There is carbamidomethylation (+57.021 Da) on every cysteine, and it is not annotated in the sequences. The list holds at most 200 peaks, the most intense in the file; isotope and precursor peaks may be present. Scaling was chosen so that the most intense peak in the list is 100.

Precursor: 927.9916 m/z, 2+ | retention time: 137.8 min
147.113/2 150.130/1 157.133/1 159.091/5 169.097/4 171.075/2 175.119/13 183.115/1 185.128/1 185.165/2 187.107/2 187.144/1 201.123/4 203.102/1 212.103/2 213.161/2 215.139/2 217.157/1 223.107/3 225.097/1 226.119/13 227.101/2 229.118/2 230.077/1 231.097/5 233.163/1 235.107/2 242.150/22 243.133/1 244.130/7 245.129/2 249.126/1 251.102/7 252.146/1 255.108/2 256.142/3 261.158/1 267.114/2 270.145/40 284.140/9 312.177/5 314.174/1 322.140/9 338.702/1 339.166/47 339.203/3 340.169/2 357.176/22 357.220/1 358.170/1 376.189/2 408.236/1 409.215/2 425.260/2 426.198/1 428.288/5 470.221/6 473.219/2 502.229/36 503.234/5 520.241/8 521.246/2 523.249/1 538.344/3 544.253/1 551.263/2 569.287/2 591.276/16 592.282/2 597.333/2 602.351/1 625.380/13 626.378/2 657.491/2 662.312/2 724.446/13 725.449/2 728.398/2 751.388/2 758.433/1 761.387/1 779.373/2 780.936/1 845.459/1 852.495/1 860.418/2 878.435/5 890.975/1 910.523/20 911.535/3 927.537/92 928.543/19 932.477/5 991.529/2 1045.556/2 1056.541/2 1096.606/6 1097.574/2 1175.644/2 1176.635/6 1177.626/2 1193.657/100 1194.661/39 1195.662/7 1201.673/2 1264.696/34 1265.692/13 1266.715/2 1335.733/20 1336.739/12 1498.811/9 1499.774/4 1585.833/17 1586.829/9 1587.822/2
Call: (ac)-AGVSYAAPWWVSLLHR (0.90)
PTMs: acetylation on the N-terminus | Molecular formula: C89H127N23O21 | Monoisotopic mass: 1853.9577 Da | Precursor error: +5.9 ppm | Share of listed intensity explained: 74% | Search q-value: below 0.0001 | Species: Homo sapiens | Neutral mass: 1853.969 Da
Labelled peaks:
175.119: y1 +R
312.177: y2 +H
425.260: y3 +L
538.344: y4 +L
625.380: y5 +S
724.446: y6 +V
910.523: y7 +W
1096.606: y8 +W
1193.657: y9 +P
597.333: y9++
1264.696: y10 +A
1335.733: y11 +A
1498.811: y12 +Y
1585.833: y13 +S
171.075: b2 +(ac)-AG
270.145: b3 +V
357.176: b4 +S
520.241: b5 +Y
591.276: b6 +A
662.312: b7 +A
408.236: y3-NH3
1175.644: y9-H2O
1176.635: y9-NH3
339.166: b4-H2O
502.229: b5-H2O
242.150: a3
169.097: internal-AP
183.115: internal-SL-H2O
187.107: internal-VS
201.123: internal-SL
223.107: internal-SY-CO
226.119: internal-GVS-H2O
235.107: internal-YA
244.130: internal-GVS
251.102: internal-SY
256.142: internal-PW-CO
284.140: internal-PW
322.140: internal-SYA
470.221: internal-PWW
569.287: internal-PWWV
159.091: imm(W)
340.169: b4-H2O iso1
503.234: b5-H2O iso1
521.246: b5 iso1
592.282: b6 iso1
626.378: y5 iso1
725.449: y6 iso1
1194.661: y9 iso1
1195.662: y9 iso2
1265.692: y10 iso1
1336.739: y11 iso1
1586.829: y13 iso1
1587.822: y13 iso2

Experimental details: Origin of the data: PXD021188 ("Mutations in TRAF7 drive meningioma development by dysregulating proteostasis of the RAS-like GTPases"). The analysed material came from Homo sapiens. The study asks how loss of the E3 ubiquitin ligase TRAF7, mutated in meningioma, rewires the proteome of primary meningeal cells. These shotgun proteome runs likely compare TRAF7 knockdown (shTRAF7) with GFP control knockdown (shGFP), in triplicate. Experimental condition: material: primary meningeal cells; extract: tryptic digest, total proteome. Cleaved with trypsin. The peptides were measured on Q Exactive HF.